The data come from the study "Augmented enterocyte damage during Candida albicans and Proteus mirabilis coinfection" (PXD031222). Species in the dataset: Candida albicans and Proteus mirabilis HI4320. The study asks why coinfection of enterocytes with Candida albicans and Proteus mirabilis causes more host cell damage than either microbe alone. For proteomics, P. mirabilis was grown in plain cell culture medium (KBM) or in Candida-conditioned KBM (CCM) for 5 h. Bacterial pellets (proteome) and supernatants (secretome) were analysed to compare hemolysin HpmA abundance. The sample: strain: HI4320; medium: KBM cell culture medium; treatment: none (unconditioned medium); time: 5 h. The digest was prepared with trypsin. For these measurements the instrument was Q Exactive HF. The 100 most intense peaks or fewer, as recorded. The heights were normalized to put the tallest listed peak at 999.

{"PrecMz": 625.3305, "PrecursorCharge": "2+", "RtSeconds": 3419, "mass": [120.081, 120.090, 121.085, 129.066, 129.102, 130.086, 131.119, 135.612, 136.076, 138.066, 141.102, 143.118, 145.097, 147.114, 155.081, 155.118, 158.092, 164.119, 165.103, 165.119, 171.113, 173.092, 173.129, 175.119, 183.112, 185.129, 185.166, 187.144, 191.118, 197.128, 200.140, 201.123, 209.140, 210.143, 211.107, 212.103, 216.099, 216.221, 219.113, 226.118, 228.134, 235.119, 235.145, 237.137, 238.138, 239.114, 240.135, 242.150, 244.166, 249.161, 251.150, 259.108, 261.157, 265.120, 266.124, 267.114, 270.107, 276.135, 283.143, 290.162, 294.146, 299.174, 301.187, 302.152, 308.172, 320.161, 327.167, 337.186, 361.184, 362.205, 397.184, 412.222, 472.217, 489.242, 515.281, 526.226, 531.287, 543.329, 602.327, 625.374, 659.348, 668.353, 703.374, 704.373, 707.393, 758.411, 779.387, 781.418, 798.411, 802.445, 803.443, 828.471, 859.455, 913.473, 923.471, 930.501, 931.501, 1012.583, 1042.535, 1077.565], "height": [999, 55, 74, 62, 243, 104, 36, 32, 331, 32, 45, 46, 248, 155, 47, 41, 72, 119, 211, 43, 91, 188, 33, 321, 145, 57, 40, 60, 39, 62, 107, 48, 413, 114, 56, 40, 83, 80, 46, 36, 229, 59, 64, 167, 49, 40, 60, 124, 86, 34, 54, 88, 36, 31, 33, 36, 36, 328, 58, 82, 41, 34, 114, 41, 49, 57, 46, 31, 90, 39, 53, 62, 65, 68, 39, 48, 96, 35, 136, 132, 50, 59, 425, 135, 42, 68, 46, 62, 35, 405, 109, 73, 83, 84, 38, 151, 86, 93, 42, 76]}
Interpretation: TAFQVTLQGER
Confidence: 99%
Elemental formula: C54H88N16O18
Theoretical neutral mass: 1248.6463 Da
Error: +0.2 ppm
Protein match: Sensory histidine kinase/phosphatase NtrB (ntrB, B4EZI5)
Protein positions: 266-276
Measured neutral mass: 1248.646 Da
Residues whose order the peaks leave open: T1-A2, G9-E10
Labelled peaks: 120.081: immonium F, 703.374: y6, 802.445: y7, 175.119: y1, 145.097: a2, 173.092: b2, 930.501: y8, 602.327: y5, 704.373: y6 isotope, 803.443: y7 isotope, 361.184: y3, 931.501: y8 isotope, 913.473: y8-NH3, 1077.565: y9, 121.085: immonium F isotope, 158.092: y1-NH3, 489.242: y4, 472.217: y4-NH3, 320.161: b3, 155.081: b2-H2O, 302.152: b3-H2O, 299.174: int LQG